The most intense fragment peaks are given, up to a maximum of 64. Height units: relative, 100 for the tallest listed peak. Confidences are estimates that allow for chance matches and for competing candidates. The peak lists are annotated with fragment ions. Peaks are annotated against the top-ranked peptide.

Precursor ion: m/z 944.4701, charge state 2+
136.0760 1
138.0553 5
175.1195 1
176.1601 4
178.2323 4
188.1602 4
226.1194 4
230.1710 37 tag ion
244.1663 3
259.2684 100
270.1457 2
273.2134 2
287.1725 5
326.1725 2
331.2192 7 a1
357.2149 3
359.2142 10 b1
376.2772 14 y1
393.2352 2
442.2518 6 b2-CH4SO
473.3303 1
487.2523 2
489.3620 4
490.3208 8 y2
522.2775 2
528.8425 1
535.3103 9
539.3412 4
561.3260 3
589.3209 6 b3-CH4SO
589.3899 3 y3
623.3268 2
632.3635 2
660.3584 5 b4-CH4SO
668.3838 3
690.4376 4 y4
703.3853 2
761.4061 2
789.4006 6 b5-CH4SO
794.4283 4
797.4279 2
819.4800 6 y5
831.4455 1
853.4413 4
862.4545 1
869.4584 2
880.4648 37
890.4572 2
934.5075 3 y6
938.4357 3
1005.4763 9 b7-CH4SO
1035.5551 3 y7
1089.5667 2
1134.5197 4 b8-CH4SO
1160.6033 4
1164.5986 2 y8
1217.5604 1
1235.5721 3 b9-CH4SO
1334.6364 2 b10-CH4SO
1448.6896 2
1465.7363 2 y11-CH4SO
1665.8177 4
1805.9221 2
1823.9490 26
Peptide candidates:
1. [TMT6plex]-EM[Oxidation]FAETDETVNK[TMT6plex] (90%)
PTMs: a TMT 6/10/11-plex tag on the N-terminus, oxidation on M2 and a TMT 6/10/11-plex tag on K12
Molecular formula: C75[13C]8H132N16[15N]2O29S
Matched intensity: 33%
Bond coverage: 9 of 11
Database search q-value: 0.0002
Source protein: Triosephosphate isomerase (tpiA, P27876)
Taxon: Bacillus subtilis
Observed mass: 1886.926 Da
Order taken from the database: M2-A4

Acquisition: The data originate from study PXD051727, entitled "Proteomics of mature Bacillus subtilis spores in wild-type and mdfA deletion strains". Organism of origin: Bacillus subtilis PY79. Experimental condition: strain: PY79; material: mature spores; extract: high pH reversed-phase peptide fraction; fraction: 1. Digestion was done with trypsin. For these measurements the instrument was Orbitrap Fusion.